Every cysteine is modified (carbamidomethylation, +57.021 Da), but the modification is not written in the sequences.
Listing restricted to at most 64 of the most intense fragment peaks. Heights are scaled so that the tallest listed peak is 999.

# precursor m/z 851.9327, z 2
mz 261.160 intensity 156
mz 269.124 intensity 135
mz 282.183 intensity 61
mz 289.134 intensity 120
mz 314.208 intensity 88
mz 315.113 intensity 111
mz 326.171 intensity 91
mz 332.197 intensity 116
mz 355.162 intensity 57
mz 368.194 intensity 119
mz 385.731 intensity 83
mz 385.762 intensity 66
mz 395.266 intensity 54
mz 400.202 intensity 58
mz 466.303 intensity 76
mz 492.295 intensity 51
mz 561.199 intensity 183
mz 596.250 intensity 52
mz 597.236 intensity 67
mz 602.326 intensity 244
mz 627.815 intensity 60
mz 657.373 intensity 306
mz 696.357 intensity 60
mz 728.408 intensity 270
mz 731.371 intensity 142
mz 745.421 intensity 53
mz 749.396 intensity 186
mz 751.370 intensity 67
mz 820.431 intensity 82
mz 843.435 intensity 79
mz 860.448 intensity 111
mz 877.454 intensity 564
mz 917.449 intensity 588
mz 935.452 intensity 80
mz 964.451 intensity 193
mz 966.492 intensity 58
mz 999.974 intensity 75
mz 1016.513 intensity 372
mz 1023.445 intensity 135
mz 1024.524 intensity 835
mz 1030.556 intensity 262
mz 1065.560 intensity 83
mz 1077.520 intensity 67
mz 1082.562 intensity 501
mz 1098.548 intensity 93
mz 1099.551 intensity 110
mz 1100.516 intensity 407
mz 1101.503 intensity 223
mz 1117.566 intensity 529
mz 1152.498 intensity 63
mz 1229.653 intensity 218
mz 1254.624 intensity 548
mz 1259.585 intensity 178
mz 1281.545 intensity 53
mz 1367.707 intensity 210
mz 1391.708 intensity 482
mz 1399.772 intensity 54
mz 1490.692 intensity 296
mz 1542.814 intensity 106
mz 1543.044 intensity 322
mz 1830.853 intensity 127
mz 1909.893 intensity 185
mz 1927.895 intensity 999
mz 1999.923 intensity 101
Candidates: {"FLALCSFIGMTSDLK": "90%"}
Mods: only the fixed ones
Precursor mass error: +2.3 ppm
Explained intensity: 4%
Backbone bonds with an ion: 4 of 14
Source protein: Ion-translocating oxidoreductase complex subunit A (rsxA, A0A0B7GW40)
Neutral mass: 1701.851 Da
Order taken from the database: F1-L2, L4-C5, S6-I8, G9-K15
Ions assigned: 261.160 [b2], 332.197 [b3], 751.370 [y7], 1098.548 [y10], 1099.551 [y10 isotope]

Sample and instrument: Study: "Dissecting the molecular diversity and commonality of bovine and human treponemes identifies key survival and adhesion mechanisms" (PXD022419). Sample conditions: organism: Treponema phagedenis; material: cell pellet. The digest was prepared with trypsin. What were the spectra measured on? Q Exactive.